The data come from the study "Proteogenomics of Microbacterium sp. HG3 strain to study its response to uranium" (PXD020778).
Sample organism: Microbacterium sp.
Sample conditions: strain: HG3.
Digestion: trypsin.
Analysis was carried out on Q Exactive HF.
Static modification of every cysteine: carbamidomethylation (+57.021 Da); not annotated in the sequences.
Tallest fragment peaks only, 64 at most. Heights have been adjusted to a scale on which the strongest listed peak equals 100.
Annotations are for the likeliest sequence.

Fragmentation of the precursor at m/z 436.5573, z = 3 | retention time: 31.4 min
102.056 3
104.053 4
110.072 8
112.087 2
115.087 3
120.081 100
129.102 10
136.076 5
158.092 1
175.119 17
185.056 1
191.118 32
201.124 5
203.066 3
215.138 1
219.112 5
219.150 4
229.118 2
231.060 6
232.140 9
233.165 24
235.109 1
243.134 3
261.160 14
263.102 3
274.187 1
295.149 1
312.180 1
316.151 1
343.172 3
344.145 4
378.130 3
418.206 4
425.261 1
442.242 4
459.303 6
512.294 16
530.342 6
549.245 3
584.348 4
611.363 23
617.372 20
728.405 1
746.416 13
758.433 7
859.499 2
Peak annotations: {"imm E": 102.056, "imm R-NH3": 112.087, "imm F": 120.081, "y1-NH3": 158.092, "y1": 175.119, "a2": 191.118, "internal-DL-CO": 201.124, "internal-DD-CO": 203.066, "internal-LE-CO": 215.138, "b2": 219.112, "internal-DL": 229.118, "internal-DD": 231.060, "internal-FD-CO": 235.109, "internal-LE": 243.134, "internal-FD": 263.102, "y2": 274.187, "internal-DDL": 344.145, "internal-FDD": 378.130, "y4": 459.303, "y5": 530.342, "y6": 617.372, "y7-H2O": 728.405, "y7": 746.416, "y8": 859.499}
ID: AFDDLESAGKVR
Probability correct: 99%
Other candidates: none
Mods: none | Elemental formula: C56H90N16O20 | Monoisotopic mass: 1306.6517 Da | Bonds covered: 8 of 11 | Observed mass: 1306.650 Da